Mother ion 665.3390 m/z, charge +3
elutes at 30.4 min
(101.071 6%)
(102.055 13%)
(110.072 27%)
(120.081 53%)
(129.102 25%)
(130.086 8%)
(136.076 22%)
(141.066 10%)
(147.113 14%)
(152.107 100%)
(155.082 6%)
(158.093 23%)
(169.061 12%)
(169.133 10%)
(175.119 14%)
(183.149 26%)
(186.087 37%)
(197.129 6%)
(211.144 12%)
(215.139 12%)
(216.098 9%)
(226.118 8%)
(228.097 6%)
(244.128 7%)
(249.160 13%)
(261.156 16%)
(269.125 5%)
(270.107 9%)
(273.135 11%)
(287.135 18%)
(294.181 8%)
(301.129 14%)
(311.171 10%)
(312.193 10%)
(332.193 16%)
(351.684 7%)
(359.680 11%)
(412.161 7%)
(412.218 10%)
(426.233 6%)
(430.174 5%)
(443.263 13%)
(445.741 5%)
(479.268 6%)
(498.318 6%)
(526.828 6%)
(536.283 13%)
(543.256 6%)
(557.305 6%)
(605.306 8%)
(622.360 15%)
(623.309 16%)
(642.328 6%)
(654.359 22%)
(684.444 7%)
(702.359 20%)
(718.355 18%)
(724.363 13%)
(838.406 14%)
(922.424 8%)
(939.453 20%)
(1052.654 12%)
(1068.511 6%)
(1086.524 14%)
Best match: NATPITNK[Crotonyl]FTNTSGFANK (prob. 0.99)
PTMs: crotonylation on K8
Calculated mass: 1992.9905 Da
Error: +2.3 ppm
Matched intensity: 45%
Bond coverage: 11 of 17
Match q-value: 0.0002
Source protein: Outer membrane porin F (ompF, P02931)
Protein's organism: Escherichia coli
Residues the ladder does not order: N1-A2, P4-K8, G14-F15
Marked peaks:
ion	m/z
F immonium	120.081
y1-18	129.102
y1-17	130.086
y1	147.113
a2	158.093
b2-17	169.061
b2	186.087
y2-17	244.128
y2	261.156
b3-18	269.125
b3-17	270.107
b3	287.135
int TPI-18	294.181
int TPI	312.193
y3	332.193
int TNK[Crotonyl]	412.218
int PITN	426.233
b8-18^2	445.741
y5	536.283
y6-18	605.306
int PITNK[Crotonyl]	622.360
y6	623.309
y7	724.363
y8	838.406
y9-17	922.424
y9	939.453
y10-18	1068.511
y10	1086.524
Likely interfering peptide: HYEIVFM[Oxidation]VHPDQSEQVPGMIER/4 at m/z 665.07, with y1 175.119, b2 301.129, b3 430.174, b4 543.256, b5 642.328, y6 702.359

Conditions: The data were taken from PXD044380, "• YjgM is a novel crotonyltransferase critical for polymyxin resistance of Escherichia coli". This sample is of Escherichia coli origin. Experimental condition: material: whole-cell protein; genotype: wild type; extract: crotonyl-lysine peptide enrichment. Digest: trypsin. How were the spectra acquired? On Q Exactive, using HCD.